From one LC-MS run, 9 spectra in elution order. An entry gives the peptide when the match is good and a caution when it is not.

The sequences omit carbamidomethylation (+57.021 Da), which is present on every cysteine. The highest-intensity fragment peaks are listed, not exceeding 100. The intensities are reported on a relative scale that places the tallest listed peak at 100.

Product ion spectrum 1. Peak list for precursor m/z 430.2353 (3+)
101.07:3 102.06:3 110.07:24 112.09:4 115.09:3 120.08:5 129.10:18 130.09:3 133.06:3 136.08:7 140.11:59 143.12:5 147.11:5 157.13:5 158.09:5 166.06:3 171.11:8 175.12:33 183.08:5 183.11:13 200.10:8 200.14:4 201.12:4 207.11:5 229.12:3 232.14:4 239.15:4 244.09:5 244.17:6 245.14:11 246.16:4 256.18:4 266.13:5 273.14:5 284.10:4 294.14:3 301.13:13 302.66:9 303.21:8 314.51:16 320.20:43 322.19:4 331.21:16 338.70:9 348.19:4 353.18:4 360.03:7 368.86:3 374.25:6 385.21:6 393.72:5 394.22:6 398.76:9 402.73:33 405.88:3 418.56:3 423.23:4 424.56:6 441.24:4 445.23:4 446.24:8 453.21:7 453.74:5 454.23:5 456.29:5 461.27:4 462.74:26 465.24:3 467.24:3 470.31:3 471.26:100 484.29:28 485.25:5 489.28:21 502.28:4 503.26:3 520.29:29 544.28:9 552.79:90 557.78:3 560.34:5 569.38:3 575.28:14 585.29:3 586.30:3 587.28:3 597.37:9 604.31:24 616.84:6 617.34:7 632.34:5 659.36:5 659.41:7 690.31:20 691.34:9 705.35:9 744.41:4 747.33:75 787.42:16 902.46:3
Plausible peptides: {"K(prop)YHQRPTFR": "85%"}
Precursor mass error: +0.3 ppm
From protein: Filamin-B (FLNB, O75369)
Protein positions: 65-73
Measured neutral mass: 1287.684 Da
Assignments: 101.07 [Imm-Q]; 110.07 [Imm-H]; 112.09 [Imm-R-NH3]; 120.08 [Imm-F]; 136.08 [Imm-Y]; 157.13 [a1]; 158.09 [y1-NH3]; 175.12 [y1]; 266.13 [internal HQ]; 273.14 [internal YH-CO]; 301.13 [internal YH]; 314.51 [y7^3]; 320.20 [a2]; 322.19 [y2]; 338.70 [y5^2]; 348.19 [b2]; 368.86 [y8^3]; 385.21 [b5^2]; 393.72 [y6-H2O^2]; 394.22 [y6-NH3^2]; 402.73 [y6^2]; 423.23 [y3]; 424.56 [p-NH3^3]; 462.74 [y7-NH3^2]; 467.24 [b3-H2O]; 471.26 [y7^2]; 485.25 [b3]; 502.28 [y4-H2O]; 503.26 [y4-NH3]; 520.29 [y4]; 544.28 [y8-NH3^2]; 552.79 [y8^2]; 585.29 [internal YHQR]; 659.36 [y5-NH3]; 787.42 [y6-NH3]

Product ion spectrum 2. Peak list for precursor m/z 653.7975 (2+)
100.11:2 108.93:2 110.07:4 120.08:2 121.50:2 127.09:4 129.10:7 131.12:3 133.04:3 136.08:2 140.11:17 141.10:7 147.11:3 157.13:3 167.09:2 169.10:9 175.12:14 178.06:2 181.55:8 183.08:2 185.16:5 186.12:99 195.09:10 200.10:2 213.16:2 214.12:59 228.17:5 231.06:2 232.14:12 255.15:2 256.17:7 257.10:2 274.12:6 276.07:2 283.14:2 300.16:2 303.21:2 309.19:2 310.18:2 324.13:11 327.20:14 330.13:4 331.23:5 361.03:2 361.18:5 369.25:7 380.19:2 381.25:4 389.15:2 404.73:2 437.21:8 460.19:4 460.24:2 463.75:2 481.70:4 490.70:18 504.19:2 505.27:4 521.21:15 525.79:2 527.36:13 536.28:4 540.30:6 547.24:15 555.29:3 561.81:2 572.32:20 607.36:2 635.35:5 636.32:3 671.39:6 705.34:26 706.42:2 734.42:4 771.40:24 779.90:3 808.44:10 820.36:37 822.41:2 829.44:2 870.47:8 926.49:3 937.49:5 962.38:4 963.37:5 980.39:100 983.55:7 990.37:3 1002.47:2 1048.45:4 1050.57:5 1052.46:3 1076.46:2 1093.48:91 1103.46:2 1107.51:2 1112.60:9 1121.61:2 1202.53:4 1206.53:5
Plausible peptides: {"NVICDK(prop)CEGR": "90%"}
Precursor mass error: -0.1 ppm
From protein: DnaJ homolog subfamily A member 1 (DNAJA1, P31689)
Protein positions: 131-140
Measured neutral mass: 1305.580 Da
Assignments: 133.04 [Imm-C(cam)]; 175.12 [y1]; 185.16 [internal VI-CO]; 186.12 [a2]; 213.16 [internal VI]; 214.12 [b2]; 232.14 [y2]; 274.12 [internal IC]; 276.07 [internal CD]; 300.16 [internal DK(prop)]; 309.19 [b3-H2O]; 310.18 [b3-NH3]; 327.20 [b3]; 361.18 [y3]; 389.15 [internal ICD]; 460.19 [internal CDK(prop)]; 481.70 [y7-H2O^2]; 490.70 [y7^2]; 504.19 [y4-NH3]; 521.21 [y4]; 547.24 [y8^2]; 705.34 [y5]; 820.36 [y6]; 962.38 [y7-H2O]; 963.37 [y7-NH3]; 980.39 [y7]; 1076.46 [y8-NH3]; 1093.48 [y8]

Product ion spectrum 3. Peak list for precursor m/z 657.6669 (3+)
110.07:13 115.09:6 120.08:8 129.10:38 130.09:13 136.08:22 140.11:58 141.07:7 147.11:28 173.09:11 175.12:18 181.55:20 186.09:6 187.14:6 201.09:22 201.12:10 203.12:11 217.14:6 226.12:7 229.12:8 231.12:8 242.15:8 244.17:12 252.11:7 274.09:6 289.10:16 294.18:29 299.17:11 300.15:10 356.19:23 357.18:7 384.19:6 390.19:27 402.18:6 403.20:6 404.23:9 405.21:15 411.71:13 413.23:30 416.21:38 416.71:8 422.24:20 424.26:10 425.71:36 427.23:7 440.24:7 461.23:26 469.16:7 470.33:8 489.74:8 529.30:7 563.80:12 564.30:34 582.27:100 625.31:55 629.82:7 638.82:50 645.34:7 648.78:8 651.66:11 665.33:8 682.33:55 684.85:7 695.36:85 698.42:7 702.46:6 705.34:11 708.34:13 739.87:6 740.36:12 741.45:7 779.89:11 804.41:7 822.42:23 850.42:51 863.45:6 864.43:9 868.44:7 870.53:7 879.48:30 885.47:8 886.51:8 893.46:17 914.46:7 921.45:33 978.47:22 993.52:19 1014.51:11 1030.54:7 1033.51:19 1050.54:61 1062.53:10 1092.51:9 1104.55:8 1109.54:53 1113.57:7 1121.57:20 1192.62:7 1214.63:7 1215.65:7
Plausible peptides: {"GGAARPN(deam)GPAAGNK(prop)ICQFK": "90%"}
Precursor mass error: -0.2 ppm
From protein: Ras-related protein Rab-5C (RAB5C, P51148)
Protein positions: 5-23
Measured neutral mass: 1969.979 Da
Assignments: 120.08 [Imm-F]; 129.10 [y1-H2O]; 130.09 [y1-NH3]; 147.11 [y1]; 186.09 [b3]; 226.12 [internal GPA]; 289.10 [internal CQ]; 294.18 [y2]; 299.17 [internal NK(prop)]; 356.19 [internal GNK(prop)]; 390.19 [b9^2]; 402.18 [internal ICQ]; 404.23 [y3-H2O]; 405.21 [y3-NH3]; 413.23 [b5]; 416.71 [b10-H2O^2]; 422.24 [y3]; 425.71 [b10^2]; 427.23 [internal AGNK(prop)]; 440.24 [y6^2]; 461.23 [b11^2]; 489.74 [b12^2]; 582.27 [y4]; 625.31 [b7]; 629.82 [b14-H2O^2]; 638.82 [b14^2]; 645.34 [y11^2]; 651.66 [p-H2O^3]; 665.33 [y12-NH3^2]; 682.33 [b8]; 695.36 [y5]; 779.89 [y14^2]; 822.42 [a10]; 850.42 [b10]; 879.48 [y6]; 893.46 [y16^2]; 921.45 [b11]; 978.47 [b12]; 993.52 [y7]; 1033.51 [y8-NH3]; 1050.54 [y8]; 1092.51 [b13]; 1104.55 [y9-NH3]; 1121.57 [y9]; 1192.62 [y10]

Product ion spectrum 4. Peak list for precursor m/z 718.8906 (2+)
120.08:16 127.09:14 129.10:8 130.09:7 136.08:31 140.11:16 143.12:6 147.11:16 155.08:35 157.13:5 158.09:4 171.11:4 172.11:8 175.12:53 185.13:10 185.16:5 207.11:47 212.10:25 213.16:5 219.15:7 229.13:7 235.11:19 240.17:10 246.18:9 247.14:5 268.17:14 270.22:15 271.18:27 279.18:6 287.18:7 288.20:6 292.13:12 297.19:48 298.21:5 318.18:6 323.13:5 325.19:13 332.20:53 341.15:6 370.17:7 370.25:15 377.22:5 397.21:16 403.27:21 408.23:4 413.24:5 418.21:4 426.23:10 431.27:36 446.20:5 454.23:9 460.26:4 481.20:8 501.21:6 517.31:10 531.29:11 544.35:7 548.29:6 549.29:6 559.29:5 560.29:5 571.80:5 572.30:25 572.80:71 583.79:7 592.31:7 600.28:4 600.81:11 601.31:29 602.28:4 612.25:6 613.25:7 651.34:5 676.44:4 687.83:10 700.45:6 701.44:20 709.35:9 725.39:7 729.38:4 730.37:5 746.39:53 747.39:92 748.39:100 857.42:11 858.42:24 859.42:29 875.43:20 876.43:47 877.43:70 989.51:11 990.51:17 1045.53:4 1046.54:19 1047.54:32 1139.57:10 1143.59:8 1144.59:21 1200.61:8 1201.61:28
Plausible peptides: none found
Measured neutral mass: 1435.767 Da

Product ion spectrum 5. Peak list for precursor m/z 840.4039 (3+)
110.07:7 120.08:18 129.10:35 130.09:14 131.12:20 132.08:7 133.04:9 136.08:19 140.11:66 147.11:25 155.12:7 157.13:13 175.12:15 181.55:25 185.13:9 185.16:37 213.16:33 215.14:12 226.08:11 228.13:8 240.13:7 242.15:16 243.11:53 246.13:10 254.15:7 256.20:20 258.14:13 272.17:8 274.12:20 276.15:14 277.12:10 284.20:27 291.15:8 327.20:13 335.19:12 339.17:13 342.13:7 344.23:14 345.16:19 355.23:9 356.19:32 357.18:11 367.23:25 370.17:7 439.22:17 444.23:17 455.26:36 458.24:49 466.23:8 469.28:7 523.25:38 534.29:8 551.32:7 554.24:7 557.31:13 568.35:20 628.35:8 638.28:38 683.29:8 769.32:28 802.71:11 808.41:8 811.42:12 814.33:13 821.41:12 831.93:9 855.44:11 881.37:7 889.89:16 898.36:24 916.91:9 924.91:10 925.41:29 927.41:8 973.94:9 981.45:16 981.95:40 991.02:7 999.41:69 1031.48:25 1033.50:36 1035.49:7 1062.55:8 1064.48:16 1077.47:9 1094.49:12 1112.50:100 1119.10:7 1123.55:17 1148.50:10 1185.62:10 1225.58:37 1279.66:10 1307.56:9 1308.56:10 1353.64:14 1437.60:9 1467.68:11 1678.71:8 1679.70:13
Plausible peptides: {"ICK(prop)VLAVNQENEHLMEDYEK selected as M+1": "75%", "ICK(prop)VLAVN(deam)QENEHLMEDYEK": "5%"}
The extra dalton could be deamidation or an isotope peak.
From protein: Alpha-actinin-4 (ACTN4, O43707)
Protein positions: 281-300
Measured neutral mass: 2518.190 Da (M+1 peak)
Assignments, taking the likeliest candidate: 110.07 [Imm-H]; 129.10 [y1-H2O]; 130.09 [y1-NH3]; 133.04 [Imm-C(cam)]; 136.08 [Imm-Y]; 147.11 [y1]; 246.13 [a2]; 258.14 [y2-H2O]; 274.12 [b2]; 276.15 [y2]; 439.22 [y3]; 458.24 [b3]; 554.24 [y4]; 557.31 [b4]; 683.29 [y5]; 814.33 [y6]; 924.91 [y15^2]; 925.41 [y15^2 13C]; 927.41 [y7]; 981.45 [y16^2]; 981.95 [y16^2 13C]; 1031.48 [b17-H2O^2]; 1064.48 [y8]; 1307.56 [y10]; 1308.56 [y10 13C]; 1678.71 [y13]; 1679.70 [y13 13C]

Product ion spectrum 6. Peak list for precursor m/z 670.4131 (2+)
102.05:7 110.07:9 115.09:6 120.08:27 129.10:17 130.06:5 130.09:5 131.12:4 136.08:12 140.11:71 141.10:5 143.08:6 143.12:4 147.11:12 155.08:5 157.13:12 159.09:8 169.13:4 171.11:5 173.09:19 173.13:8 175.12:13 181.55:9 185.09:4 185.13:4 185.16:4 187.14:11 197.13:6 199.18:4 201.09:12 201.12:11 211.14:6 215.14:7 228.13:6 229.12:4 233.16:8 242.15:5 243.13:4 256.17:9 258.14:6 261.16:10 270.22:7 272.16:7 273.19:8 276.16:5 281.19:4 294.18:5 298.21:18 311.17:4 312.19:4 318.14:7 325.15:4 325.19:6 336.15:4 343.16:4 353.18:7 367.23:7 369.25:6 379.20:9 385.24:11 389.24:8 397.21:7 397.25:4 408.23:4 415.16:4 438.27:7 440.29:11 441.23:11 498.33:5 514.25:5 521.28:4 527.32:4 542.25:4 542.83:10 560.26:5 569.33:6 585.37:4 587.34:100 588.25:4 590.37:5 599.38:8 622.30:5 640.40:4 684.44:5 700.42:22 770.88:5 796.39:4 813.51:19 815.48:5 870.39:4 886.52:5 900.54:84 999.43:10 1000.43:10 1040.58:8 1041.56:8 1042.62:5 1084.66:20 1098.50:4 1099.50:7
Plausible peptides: {"AALK(prop)SLIPTLEK": "90%"}
Precursor mass error: -0.5 ppm
From protein: Pumilio homolog 3 (PUM3, Q15397)
Protein positions: 620-631
Measured neutral mass: 1338.812 Da
Assignments: 102.05 [Imm-E]; 115.09 [a2]; 129.10 [y1-H2O]; 130.09 [y1-NH3]; 143.08 [b2]; 147.11 [y1]; 256.17 [b3]; 258.14 [y2-H2O]; 276.16 [y2]; 312.19 [b6-NH3^2]; 367.23 [internal LK(prop)S-H2O]; 369.25 [internal ALK(prop)]; 385.24 [internal LK(prop)S]; 389.24 [y3]; 440.29 [b4]; 441.23 [internal PTLE]; 498.33 [internal LK(prop)SL]; 527.32 [b5]; 542.83 [y9^2]; 569.33 [y5-H2O]; 587.34 [y5]; 590.37 [y10-H2O^2]; 599.38 [y10^2]; 640.40 [b6]; 700.42 [y6]; 813.51 [y7]; 900.54 [y8]; 1084.66 [y9]

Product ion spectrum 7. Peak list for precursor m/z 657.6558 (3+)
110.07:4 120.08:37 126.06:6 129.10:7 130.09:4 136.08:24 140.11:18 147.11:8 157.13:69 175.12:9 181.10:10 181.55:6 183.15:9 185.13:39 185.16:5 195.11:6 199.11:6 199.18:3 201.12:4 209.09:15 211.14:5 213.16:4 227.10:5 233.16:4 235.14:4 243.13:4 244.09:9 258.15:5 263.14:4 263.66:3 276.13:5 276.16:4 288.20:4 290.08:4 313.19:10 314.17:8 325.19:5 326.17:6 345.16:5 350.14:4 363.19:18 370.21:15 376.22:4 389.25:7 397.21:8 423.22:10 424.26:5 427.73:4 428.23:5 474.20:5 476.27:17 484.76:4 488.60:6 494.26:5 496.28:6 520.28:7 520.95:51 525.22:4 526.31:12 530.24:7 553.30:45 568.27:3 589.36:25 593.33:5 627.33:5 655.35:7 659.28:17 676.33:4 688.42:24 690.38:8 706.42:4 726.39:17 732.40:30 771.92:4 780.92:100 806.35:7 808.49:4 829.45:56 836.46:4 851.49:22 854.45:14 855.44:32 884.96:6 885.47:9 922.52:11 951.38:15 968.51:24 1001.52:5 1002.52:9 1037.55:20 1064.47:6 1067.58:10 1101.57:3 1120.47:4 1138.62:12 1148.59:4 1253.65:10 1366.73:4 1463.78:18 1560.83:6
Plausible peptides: {"GQK(prop)CEFQDAYVLLSEK": "90%"}
Precursor mass error: +0.0 ppm
From protein: 60 kDa heat shock protein, mitochondrial (HSPD1, P10809)
Protein positions: 234-249
Measured neutral mass: 1969.946 Da
Assignments: 120.08 [Imm-F]; 129.10 [y1-H2O]; 130.09 [y1-NH3]; 136.08 [Imm-Y]; 147.11 [y1]; 258.15 [y2-H2O]; 276.16 [y2]; 350.14 [internal DAY]; 363.19 [y3]; 370.21 [b3]; 376.22 [internal YVL]; 474.20 [internal K(prop)CE]; 476.27 [y4]; 525.22 [b8^2]; 530.24 [b4]; 589.36 [y5]; 659.28 [b5]; 688.42 [y6]; 806.35 [b6]; 851.49 [y7]; 922.52 [y8]; 1037.55 [y9]; 1120.47 [b9]; 1148.59 [y10-NH3]

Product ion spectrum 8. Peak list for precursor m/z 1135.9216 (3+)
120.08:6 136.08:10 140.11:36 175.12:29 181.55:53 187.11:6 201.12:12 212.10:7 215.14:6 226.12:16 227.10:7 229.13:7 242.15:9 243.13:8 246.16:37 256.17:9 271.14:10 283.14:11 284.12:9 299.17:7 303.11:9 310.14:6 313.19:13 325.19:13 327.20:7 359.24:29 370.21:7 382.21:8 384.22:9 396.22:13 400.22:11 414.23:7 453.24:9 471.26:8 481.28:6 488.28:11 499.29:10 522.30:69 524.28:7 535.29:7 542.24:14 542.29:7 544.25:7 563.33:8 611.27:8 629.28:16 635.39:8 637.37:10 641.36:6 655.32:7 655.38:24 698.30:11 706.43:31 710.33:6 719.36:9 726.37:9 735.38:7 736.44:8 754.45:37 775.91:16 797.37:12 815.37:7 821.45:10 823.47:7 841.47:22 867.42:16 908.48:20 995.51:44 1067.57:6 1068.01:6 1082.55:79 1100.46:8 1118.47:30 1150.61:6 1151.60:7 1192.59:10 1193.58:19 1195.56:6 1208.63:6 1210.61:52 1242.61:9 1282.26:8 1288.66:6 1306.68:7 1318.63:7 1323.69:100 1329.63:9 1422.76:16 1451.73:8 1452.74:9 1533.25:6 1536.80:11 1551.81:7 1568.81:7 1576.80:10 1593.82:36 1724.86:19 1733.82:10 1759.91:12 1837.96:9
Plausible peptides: {"AALSAGK(prop)VSPETVDSVIMGNVLQSSSDAIYLAR": "90%"}
Precursor mass error: -2.0 ppm
From protein: 3-ketoacyl-CoA thiolase, mitochondrial (ACAA2, P42765)
Protein positions: 39-71
Measured neutral mass: 3404.743 Da
Assignments: 136.08 [Imm-Y]; 175.12 [y1]; 187.11 [internal VS]; 201.12 [internal LS]; 227.10 [internal PE]; 229.13 [y2-NH3]; 242.15 [internal GK(prop)]; 246.16 [y2]; 256.17 [b3]; 271.14 [internal GNV]; 303.11 [internal MGN]; 313.19 [internal AGK(prop)]; 325.19 [b4-H2O]; 327.20 [internal NVL]; 359.24 [y3]; 384.22 [internal GNVL]; 396.22 [b5-H2O]; 400.22 [internal SAGK(prop)]; 414.23 [b5]; 453.24 [b6-H2O]; 471.26 [b6]; 522.30 [y4]; 542.24 [internal PETVD]; 629.28 [internal PETVDS]; 635.39 [y5]; 637.37 [b7-H2O]; 655.38 [b7]; 706.43 [y6]; 726.37 [b15-H2O^2]; 735.38 [b15^2]; 736.44 [b8-H2O]; 754.45 [b8]; 775.91 [b16-H2O^2]; 821.45 [y7]; 823.47 [b9-H2O]; 841.47 [b9]; 908.48 [y8]; 995.51 [y9]; 1067.57 [b11]; 1082.55 [y10]; 1150.61 [b12-H2O]; 1151.60 [b12-NH3]; 1192.59 [y11-H2O]; 1193.58 [y11-NH3]; 1210.61 [y11]; 1323.69 [y12]; 1422.76 [y13]; 1451.73 [b15-H2O]; 1452.74 [b15-H2O 13C]; 1536.80 [y14]; 1568.81 [b16]; 1576.80 [y15-NH3]; 1593.82 [y15]; 1724.86 [y16]; 1837.96 [y17]

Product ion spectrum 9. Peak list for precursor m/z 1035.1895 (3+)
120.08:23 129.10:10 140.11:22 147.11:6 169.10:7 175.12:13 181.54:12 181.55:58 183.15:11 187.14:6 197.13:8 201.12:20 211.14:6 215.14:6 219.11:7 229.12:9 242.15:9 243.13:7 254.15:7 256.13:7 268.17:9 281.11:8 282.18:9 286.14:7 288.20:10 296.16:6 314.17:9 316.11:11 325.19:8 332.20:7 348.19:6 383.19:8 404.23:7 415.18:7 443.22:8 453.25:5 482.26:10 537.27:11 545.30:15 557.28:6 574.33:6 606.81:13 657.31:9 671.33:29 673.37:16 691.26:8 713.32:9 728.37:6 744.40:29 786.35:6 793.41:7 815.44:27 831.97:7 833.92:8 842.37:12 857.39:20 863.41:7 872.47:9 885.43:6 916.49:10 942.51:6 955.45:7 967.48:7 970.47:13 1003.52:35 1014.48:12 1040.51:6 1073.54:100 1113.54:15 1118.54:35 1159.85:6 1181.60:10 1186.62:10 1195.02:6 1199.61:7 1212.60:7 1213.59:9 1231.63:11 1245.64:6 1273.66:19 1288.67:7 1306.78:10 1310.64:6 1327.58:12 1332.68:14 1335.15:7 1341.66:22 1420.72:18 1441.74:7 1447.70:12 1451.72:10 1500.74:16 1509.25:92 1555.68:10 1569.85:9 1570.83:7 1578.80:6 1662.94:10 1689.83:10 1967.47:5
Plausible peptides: {"VSN(deam)SPSQAIEVVELASAFSLPICEGLTQR": "75%", "VSNSPSQ(deam)AIEVVELASAFSLPICEGLTQR": "10%"}
These differ only in where the modification sits.
From protein: Small ribosomal subunit protein mS39 (PTCD3, Q96EY7)
Protein positions: 620-648
Measured neutral mass: 3102.547 Da
Assignments, taking the likeliest candidate: 120.08 [Imm-F]; 169.10 [b2-H2O]; 175.12 [y1]; 296.16 [internal AIE-H2O]; 314.17 [internal AIE]; 348.19 [internal FSL]; 404.23 [y3]; 537.27 [y9^2]; 574.33 [y5]; 863.41 [y7]; 885.43 [b9]; 1014.48 [b10]; 1073.54 [y9]; 1113.54 [b11]; 1186.62 [y10]; 1212.60 [b12]; 1273.66 [y11]; 1341.66 [b13]; 1420.72 [y12]; 1578.80 [y14]

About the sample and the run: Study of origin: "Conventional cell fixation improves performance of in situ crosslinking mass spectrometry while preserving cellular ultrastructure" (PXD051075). The study's record names Escherichia coli and Homo sapiens. The sample: strain: A549; material: cells; treatment: 4% formaldehyde fixation; dose: 1 mM labeling reagent; time: 30 min labeling; medium: Ham's F-12K with 10% FBS. The sample was digested using trypsin. Precursors were fragmented using HCD; instrument: Orbitrap Eclipse.